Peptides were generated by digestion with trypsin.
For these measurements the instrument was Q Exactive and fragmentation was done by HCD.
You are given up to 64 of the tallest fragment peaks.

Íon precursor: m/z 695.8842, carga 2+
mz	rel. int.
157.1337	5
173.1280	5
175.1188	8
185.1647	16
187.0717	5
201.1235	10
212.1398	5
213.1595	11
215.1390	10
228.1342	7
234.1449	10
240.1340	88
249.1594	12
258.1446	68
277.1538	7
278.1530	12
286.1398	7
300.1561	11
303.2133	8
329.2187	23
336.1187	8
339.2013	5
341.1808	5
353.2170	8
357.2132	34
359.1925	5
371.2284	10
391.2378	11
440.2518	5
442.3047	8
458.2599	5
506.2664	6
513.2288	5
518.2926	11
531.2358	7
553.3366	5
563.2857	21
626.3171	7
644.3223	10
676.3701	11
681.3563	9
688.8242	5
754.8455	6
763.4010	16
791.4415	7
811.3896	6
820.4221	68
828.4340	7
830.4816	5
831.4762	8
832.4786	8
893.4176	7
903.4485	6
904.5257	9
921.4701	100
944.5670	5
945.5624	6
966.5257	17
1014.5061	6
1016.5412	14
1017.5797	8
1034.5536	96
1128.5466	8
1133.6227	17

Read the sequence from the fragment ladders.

Converting the precursor at m/z 695.8842 (2+) to neutral mass gives 1389.754 Da.

y series | from C-terminus | start H2O + H+ (19.018):
y2 278.1530: +259.1352 = a gap that may be K + M (this step gives no order)
y3 391.2378: +113.0848 = L/I
y4 506.2664: +115.0286 = D
y5 563.2857: +57.0193 = G
y6 676.3701: +113.0844 = L/I
y7 763.4010: +87.0309 = S
y8 820.4221: +57.0211 = G
y9 921.4701: +101.0480 = T
y10 1034.5536: +113.0835 = L/I
y11 1133.6227: +99.0691 = V
Spacing between the final y ion and MH+: 257.14 = a gap that may be E + K, or R + T (this step gives no order)

b ladder, starting at 1.007 for a proton, read from the N-terminus:
b ion 258.1446: +257.1373 = a gap that may be E + K, or R + T (this step gives no order)
b ion 357.2132: +99.0686 = V

The steps fix (257.1373 Da)VLTGSLGDL(259.1352 Da), where a mass stands for residues that they leave open. Read L as L or I.

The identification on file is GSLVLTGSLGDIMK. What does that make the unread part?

257.1373 = GSL (calculated 257.138)
259.1352 = MK (calculated 259.135)
The whole peptide comes to 1389.754 Da, against 1389.754 measured.

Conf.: 0.99
Peaks accounted for:
y2 278.15
y3 391.24
y4 506.27
y5 563.29
y6 676.37
y7 763.40
y8 820.42
y9 921.47
y10 1034.55
y11 1133.62
b3 258.14
b4 357.21
y10-H2O 1016.54
b3-H2O 240.13
b4-H2O 339.20
b6-H2O 553.34
a4 329.22
internal SL-CO 173.13
internal LV-CO 185.16
internal SL 201.12
internal LV 213.16
internal LT 215.14
internal LGD 286.14
internal LTGS 359.19
internal VLTG 371.23